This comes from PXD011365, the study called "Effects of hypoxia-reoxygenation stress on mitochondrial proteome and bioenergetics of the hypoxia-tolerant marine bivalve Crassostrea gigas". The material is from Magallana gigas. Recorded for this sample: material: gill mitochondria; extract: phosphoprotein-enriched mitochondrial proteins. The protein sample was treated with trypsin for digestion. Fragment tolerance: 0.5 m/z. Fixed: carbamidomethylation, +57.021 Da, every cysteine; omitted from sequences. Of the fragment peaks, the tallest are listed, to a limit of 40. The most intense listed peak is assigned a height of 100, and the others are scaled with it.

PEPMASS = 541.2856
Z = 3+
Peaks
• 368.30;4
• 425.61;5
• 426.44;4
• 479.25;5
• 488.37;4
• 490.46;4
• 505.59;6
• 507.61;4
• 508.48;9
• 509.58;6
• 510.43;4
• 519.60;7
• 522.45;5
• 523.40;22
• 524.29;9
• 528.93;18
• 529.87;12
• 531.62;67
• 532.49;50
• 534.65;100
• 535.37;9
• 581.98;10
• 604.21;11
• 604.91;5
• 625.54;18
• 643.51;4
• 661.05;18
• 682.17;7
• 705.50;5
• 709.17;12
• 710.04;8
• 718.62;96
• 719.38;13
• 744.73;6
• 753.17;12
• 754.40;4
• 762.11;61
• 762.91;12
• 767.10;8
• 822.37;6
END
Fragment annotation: 508.48 y14³⁺; 535.37 parent-H2O³⁺; 581.98 y10²⁺; 604.21 y5; 625.54 y11²⁺; 661.05 y12²⁺; 718.62 y13²⁺; 762.11 y14²⁺
Best hit: VSDASGKIEMTEVKK
ID confidence: firm
Modified residues: none; Precursor mass error: -2.6 ppm; Intensity explained: 35%; Bonds covered: 6 of 14; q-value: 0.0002; Observed mass: 1620.835 Da; Residues whose order the peaks leave open: G6-M10, T11-K15